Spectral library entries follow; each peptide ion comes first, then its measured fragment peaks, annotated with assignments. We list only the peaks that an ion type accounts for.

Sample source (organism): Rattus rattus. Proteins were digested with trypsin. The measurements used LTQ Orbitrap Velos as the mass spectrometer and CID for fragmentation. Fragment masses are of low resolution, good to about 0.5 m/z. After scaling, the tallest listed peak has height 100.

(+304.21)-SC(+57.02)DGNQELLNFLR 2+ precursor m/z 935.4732
392.4 8 [b1]
549.3 11 [y4]
662.5 14 [y5]
667.4 66 [b3]
668.4 11 [b3 isotope]
775.6 26 [y6]
776.6 9 [y6 isotope]
838.5 10 [b5]
904.7 15 [y7]
966.5 9 [b6]
1032.7 8 [y8]
1095.6 18 [b7]
1096.6 8 [b7 isotope]
1146.7 6 [y9]
1186.7 9 [y10-NH3]
1203.7 100 [y10]
1204.7 49 [y10 isotope]
1208.6 13 [b8]
1209.6 7 [b8 isotope]
1318.7 11 [y11]
1319.7 7 [y11 isotope]
1321.7 10 [b9]
1322.7 6 [b9 isotope]
1435.7 9 [b10]
1478.7 19 [y12]
1479.7 12 [y12 isotope]
1565.7 74 [b11-NH3]
1566.7 52 [b11-NH3 isotope]
1695.9 6 [b12]
Reliability: very strong, 99%